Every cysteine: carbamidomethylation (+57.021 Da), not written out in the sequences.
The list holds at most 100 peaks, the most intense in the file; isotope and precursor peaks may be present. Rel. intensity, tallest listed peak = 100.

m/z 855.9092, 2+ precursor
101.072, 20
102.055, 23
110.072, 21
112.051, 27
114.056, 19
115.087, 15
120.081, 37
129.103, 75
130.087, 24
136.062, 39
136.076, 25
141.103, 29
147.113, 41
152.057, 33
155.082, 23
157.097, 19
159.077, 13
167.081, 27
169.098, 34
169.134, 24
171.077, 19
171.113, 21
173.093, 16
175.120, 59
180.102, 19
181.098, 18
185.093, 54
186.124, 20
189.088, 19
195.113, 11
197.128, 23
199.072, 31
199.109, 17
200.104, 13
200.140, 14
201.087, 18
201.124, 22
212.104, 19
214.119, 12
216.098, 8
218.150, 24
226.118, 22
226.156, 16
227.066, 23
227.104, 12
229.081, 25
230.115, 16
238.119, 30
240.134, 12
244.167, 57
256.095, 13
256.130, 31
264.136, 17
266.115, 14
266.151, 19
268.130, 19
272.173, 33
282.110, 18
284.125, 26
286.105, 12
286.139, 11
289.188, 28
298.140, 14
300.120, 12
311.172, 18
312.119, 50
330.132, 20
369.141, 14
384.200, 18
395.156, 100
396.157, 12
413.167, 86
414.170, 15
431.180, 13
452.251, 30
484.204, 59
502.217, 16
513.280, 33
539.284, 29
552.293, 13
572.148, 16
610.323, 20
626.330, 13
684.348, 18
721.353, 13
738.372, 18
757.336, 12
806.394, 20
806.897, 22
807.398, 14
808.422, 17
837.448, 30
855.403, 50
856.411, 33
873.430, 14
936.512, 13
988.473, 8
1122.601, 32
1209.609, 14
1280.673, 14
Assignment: (+42.01)-ADTTASDAVVQASYAAK [almost certain]
Modified residues: acetylation on the N-terminus
Calculated mass: 1709.8108 Da
Mass error: -4.1 ppm
Intensity explained: 34%
Bonds covered: 15 of 16
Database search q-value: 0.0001
Protein match: Acetyl-CoA carboxylase (NCU08535, Q7SBL5)
Protein positions: 2-18
Precursor neutral mass: 1709.804 Da
Labelled peaks: [(413.167, "b4-H2O"), (129.103, "y1-H2O"), (484.204, "b5-H2O"), (312.119, "b3-H2O"), (147.113, "y1"), (1122.601, "y11"), (837.448, "y8"), (452.251, "y4"), (539.284, "y5"), (289.188, "y3"), (136.076, "Y immonium"), (229.081, "b2"), (130.087, "y1-NH3"), (218.150, "y2"), (201.124, "y2-NH3"), (610.323, "y6"), (330.132, "b3"), (101.072, "Q immonium"), (114.056, "b1"), (201.087, "a2"), (738.372, "y7"), (502.217, "b5"), (414.170, "b4-H2O 13C"), (200.140, "y2-H2O"), (1209.609, "y12"), (1280.673, "y13"), (721.353, "y7-NH3"), (936.512, "y9"), (431.180, "b4"), (286.139, "internal DAV")]

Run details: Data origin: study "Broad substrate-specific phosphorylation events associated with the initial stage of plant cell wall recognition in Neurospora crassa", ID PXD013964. This sample is of Neurospora crassa origin. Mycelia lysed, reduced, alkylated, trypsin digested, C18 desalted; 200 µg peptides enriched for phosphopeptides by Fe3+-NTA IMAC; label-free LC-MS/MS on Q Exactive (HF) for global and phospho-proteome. The protein sample was treated with trypsin for digestion.